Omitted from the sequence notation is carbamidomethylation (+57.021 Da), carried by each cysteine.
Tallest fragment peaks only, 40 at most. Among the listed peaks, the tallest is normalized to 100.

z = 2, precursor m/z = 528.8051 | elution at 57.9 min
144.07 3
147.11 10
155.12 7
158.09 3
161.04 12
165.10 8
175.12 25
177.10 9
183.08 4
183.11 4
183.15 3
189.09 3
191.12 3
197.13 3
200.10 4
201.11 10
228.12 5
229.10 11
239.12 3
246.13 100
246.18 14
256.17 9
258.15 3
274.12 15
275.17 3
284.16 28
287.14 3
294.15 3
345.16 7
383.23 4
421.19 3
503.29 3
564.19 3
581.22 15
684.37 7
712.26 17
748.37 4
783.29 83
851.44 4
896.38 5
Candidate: unidentified
Observed mass: 1055.596 Da

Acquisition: The sample was obtained from Rattus norvegicus. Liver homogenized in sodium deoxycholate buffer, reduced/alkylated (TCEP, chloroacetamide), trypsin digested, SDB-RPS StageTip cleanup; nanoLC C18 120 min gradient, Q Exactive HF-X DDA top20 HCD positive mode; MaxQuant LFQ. Recorded for this sample: strain: Sprague-Dawley; material: liver; treatment: disulfiram; dose: 100 mg/kg body weight; medium: standard diet; time: 12 weeks. The protease used was trypsin. Precursor fragmentation: HCD.